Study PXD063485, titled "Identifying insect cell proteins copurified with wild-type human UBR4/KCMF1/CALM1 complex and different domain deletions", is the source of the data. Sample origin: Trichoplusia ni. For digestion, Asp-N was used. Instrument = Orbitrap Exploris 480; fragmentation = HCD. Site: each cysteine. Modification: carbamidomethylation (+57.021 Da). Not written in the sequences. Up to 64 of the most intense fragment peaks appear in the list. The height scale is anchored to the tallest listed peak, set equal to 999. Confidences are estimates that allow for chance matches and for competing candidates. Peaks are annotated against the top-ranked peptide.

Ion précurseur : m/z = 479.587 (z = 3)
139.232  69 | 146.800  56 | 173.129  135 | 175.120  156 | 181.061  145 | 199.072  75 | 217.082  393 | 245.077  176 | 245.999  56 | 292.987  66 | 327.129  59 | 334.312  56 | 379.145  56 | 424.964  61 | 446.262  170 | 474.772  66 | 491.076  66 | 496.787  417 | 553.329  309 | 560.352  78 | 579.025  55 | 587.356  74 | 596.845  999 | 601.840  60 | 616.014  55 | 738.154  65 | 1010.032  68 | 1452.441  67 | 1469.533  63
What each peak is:
175.120 y1 +R
446.262 y7(2+)
496.787 y8(2+) +T
553.329 y9(2+) +L
596.845 y10(2+) +S
245.077 b2 +DE
217.082 a2
Best hit: DESLTGQRYVLR (prob. 0.90)
Chemical formula: C61H101N19O21 | Calculated monoisotopic mass: 1435.7419 Da | Intensity explained: 63% | Bond coverage: 5 of 11 | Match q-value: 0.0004 | From protein: Paxillin homolog 1 isoform X7 (LOC113502386, A0A7E5WHU6) | Organism: Trichoplusia ni